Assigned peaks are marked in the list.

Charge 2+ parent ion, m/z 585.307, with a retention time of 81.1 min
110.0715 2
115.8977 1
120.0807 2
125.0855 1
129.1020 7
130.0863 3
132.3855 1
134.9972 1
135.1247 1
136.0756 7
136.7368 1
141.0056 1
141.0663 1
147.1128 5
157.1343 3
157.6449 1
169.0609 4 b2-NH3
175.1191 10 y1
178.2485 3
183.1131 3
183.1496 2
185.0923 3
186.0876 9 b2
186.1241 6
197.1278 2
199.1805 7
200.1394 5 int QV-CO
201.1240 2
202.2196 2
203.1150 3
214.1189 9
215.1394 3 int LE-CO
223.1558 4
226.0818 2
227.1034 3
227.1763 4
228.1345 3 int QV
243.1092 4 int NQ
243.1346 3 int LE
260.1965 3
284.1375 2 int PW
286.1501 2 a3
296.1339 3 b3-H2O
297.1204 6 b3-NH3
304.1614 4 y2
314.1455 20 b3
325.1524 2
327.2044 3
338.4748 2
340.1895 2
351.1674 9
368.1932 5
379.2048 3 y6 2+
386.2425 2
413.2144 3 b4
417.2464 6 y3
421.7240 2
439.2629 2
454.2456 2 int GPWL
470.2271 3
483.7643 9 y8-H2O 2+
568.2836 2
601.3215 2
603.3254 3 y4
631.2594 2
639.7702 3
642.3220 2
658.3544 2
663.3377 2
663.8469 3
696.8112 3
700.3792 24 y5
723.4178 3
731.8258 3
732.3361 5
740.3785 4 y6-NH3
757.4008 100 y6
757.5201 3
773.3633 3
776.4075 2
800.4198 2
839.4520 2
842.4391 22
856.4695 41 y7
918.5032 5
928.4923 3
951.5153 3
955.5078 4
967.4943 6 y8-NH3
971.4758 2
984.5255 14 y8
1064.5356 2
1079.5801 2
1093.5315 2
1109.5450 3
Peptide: ANQVGPWLER - secure, 99%
PTMs: none
Formula: C52H80N16O15
Monoisotopic mass: 1168.5989 Da
Intensity explained: 57%
Bonds covered: 8 of 9
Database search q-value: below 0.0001
From protein: Alpha-actinin, sarcomeric (atn-1, Q23158)
Order not fixed by the main ion series: A1-N2

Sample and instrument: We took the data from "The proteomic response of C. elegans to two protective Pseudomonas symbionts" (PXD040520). The sample was prepared from Caenorhabditis elegans. Proteolytic enzyme: trypsin. Spectra from Orbitrap Fusion Lumos, fragmentation method HCD.